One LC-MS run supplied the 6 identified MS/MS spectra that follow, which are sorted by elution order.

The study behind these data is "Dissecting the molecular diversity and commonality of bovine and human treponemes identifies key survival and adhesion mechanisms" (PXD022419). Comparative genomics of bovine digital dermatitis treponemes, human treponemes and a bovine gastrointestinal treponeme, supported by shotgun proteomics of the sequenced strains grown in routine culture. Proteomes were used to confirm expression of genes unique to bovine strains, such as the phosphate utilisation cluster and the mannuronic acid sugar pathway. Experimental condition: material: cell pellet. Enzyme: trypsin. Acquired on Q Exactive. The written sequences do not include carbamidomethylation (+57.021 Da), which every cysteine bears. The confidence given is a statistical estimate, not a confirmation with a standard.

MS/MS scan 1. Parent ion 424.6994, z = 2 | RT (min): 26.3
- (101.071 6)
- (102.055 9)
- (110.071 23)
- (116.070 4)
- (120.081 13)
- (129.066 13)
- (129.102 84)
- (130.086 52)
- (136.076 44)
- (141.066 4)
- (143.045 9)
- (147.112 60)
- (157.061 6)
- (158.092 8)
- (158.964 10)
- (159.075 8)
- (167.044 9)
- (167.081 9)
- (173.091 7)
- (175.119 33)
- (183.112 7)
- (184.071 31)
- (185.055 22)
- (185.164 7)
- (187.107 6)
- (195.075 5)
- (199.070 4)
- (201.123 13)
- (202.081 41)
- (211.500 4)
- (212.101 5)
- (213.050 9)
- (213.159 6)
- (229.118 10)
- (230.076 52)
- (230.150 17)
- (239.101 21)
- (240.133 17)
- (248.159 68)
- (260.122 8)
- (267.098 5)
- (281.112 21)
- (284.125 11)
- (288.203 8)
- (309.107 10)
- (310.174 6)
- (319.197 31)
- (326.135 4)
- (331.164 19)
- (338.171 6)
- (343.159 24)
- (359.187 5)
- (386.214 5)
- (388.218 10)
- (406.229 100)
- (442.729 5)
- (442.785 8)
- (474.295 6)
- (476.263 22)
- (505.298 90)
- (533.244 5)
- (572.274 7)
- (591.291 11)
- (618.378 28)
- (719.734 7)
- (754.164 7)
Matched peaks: 175.12 (y1 +R), 288.20 (y2 +I), 476.26 (y4 +GM), 591.29 (y5 +D), 158.09 (y1-NH3), 101.07 (a1), 102.06 (imm. E)
Best hit: QEDGMIR [probable]
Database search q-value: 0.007

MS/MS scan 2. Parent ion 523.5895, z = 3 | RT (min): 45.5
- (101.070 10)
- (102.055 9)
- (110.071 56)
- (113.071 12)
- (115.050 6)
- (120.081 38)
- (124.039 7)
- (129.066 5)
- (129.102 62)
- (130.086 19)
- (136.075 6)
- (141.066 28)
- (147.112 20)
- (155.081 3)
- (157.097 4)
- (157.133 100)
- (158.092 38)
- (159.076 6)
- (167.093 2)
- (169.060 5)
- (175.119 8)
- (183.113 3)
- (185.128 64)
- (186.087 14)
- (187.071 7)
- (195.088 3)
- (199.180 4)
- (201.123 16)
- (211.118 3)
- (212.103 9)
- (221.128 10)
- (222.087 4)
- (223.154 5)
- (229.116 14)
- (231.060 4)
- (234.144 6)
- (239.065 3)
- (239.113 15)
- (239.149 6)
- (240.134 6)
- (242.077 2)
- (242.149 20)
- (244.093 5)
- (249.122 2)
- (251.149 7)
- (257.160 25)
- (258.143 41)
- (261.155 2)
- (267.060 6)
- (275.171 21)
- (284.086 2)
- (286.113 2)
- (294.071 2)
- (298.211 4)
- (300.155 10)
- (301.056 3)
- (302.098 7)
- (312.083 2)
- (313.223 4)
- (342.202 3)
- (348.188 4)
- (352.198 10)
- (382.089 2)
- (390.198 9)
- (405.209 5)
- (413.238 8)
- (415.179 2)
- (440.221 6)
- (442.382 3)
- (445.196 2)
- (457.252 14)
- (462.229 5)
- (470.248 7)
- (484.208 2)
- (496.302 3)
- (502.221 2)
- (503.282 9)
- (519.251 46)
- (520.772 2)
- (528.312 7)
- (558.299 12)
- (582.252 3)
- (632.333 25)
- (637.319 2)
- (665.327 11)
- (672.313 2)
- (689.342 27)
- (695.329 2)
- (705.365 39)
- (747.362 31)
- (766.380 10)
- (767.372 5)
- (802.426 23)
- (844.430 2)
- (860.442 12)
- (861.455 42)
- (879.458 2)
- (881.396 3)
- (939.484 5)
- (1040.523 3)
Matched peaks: 147.11 (y1 +K), 275.17 (y2 +Q), 390.20 (y3 +D), 503.28 (y4 +L), 689.34 (y6 +GE), 802.43 (y7 +L), 939.48 (y8 +H), 470.25 (y8 2+), 520.77 (y9 2+ +T), 186.09 (b2 +NA), 129.10 (y1-H2O), 130.09 (y1-NH3), 257.16 (y2-H2O), 258.14 (y2-NH3), 672.31 (y6-NH3), 169.06 (b2-NH3), 284.09 (b3-NH3), 158.09 (a2), 300.16 (LGE internal), 302.10 (ADD internal), 352.20 (ITH internal), 415.18 (ADDI internal), 101.07 (imm. Q), 102.06 (imm. E), 110.07 (imm. H)
Best hit: NADDITHLGELDQK [confident]
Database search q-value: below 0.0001
Likely co-fragmented peptide: ALLDIGGGNSK (2+), giving 185.13 (b2), 234.14 (y2), 298.21 (b3), 348.19 (y3), 405.21 (y4), 413.24 (b4), 462.23 (y5), 519.25 (y6), 632.33 (y7), 747.36 (y8), 860.44 (y9)

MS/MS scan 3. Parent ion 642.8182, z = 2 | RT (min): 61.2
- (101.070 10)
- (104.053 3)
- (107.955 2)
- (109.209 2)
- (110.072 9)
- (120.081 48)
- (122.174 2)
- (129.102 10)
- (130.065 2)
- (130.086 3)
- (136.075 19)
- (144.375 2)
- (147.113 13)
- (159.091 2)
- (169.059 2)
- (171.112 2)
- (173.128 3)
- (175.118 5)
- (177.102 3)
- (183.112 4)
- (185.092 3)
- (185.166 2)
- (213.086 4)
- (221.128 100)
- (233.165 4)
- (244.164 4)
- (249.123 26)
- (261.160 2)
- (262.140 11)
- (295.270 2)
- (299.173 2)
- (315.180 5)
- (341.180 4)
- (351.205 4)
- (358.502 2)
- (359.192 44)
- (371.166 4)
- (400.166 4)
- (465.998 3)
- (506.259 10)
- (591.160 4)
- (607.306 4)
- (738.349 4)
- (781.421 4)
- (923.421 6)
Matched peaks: 147.11 (y1 +K), 262.14 (y2 +D), 359.19 (y3 +P), 506.26 (y4 +F), 607.31 (y5 +T), 738.35 (y6 +M), 923.42 (y8 +NA), 249.12 (b2 +TF), 129.10 (y1-H2O), 130.09 (y1-NH3), 341.18 (y3-H2O), 221.13 (a2), 185.09 (PD-CO internal), 213.09 (PD internal), 233.17 (FL-CO internal), 261.16 (FL internal), 299.17 (LNA internal), 104.05 (imm. M), 120.08 (imm. F)
Best hit: TFLNAMTFPDK [confident]
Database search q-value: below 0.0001

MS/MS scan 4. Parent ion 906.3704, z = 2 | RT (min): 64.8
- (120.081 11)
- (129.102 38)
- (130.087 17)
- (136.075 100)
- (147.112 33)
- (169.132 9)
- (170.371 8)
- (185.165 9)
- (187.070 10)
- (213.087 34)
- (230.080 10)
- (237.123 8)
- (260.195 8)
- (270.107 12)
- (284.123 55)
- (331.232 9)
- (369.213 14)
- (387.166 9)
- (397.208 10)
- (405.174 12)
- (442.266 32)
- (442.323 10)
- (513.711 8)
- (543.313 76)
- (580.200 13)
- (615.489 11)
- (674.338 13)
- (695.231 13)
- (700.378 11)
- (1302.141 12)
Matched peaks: 147.11 (y1 +K), 260.20 (y2 +L), 331.23 (y3 +A), 543.31 (y5 +PD), 187.07 (b2 +EG), 129.10 (y1-H2O), 130.09 (y1-NH3), 270.11 (b3-H2O), 580.20 (b5-H2O), 695.23 (b6-H2O), 213.09 (PD internal), 284.12 (PDA internal), 397.21 (PDAL internal), 136.08 (imm. Y)
Best hit: EGTYM[+15.9949]DMMYMPDALK [probable]
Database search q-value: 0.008

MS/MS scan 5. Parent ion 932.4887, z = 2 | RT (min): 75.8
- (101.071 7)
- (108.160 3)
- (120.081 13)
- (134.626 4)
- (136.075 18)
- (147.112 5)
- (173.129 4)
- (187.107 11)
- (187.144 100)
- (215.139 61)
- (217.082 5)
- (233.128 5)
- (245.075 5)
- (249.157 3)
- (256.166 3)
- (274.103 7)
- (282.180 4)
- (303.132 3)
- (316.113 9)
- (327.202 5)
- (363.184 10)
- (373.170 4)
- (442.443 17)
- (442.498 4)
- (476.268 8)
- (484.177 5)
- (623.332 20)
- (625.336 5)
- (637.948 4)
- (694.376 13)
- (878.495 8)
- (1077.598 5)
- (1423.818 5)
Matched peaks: 147.11 (y1 +K), 363.18 (y3 +SE), 476.27 (y4 +L), 623.33 (y5 +F), 694.38 (y6 +A), 878.50 (y8 +AL), 1077.60 (y10 +QA), 215.14 (b2 +TI), 187.14 (a2), 187.11 (VS internal), 217.08 (SE internal), 245.08 (DE internal), 256.17 (AAL internal), 274.10 (SAD internal), 316.11 (ADE internal), 327.20 (AALA internal), 373.17 (VSAD internal), 101.07 (imm. Q), 120.08 (imm. F)
Best hit: TIVSADEAQAALAFLSEK [probable]
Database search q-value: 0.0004

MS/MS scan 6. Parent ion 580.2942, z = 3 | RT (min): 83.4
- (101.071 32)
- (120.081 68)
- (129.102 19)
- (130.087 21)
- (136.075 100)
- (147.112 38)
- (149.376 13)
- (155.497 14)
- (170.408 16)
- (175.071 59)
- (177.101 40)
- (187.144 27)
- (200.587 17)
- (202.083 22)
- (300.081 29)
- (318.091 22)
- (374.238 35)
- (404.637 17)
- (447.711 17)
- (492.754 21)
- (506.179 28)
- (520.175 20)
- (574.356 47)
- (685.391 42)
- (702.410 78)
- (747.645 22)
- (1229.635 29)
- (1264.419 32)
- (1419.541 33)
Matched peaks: 147.11 (y1 +K), 374.24 (y4 +AGV), 574.36 (y6 +SI), 702.41 (y7 +Q), 318.09 (b3 +DSD), 520.18 (b5 +MA), 129.10 (y1-H2O), 130.09 (y1-NH3), 685.39 (y7-NH3), 300.08 (b3-H2O), 175.07 (a2), 101.07 (imm. Q), 136.08 (imm. Y)
Best hit: DSDMAYQLIQSIAGVK [probable]
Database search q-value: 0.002